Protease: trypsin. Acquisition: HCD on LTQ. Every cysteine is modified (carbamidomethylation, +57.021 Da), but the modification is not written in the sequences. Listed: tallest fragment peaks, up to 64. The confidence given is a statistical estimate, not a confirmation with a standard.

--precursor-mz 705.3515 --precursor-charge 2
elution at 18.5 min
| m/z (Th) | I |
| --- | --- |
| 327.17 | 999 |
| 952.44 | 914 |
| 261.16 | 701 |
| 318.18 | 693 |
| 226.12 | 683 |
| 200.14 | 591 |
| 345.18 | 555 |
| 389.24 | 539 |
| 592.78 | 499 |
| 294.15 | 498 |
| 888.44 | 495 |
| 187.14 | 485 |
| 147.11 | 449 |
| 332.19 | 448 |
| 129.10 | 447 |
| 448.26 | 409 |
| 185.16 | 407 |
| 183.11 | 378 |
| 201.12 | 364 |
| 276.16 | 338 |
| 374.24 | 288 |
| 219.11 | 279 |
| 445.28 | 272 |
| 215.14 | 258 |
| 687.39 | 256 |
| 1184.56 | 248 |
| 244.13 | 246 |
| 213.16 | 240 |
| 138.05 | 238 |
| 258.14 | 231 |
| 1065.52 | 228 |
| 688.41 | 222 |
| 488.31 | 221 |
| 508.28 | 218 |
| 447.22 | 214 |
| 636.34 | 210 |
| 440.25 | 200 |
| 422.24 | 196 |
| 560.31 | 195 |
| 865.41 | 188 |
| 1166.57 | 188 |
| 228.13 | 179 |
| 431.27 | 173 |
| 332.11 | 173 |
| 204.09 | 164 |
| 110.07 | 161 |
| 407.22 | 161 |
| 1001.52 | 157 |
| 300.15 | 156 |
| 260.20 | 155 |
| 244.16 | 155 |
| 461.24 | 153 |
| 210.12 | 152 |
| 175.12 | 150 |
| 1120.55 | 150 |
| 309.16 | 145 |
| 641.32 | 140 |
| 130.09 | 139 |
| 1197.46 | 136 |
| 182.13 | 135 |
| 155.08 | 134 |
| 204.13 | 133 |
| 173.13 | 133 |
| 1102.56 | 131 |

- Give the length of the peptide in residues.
  The peptide has 14 residues.

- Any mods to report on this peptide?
  Yes, the following: oxidation on M13.

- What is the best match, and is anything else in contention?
  #1 GSVTISNDGATIM[Oxidation]K [99%]

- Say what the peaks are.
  [(129.10, "y1-H2O"), (130.09, "y1-NH3"), (147.11, "y1"), (226.12, "b3-H2O"), (244.13, "b3"), (294.15, "y2"), (327.17, "b4-H2O"), (345.18, "b4"), (440.25, "b5-H2O"), (508.28, "y4"), (636.34, "y6"), (865.41, "y8"), (888.44, "y9-CH4SO"), (952.44, "y9"), (1001.52, "y10-CH4SO"), (1065.52, "y10"), (1166.57, "y11")]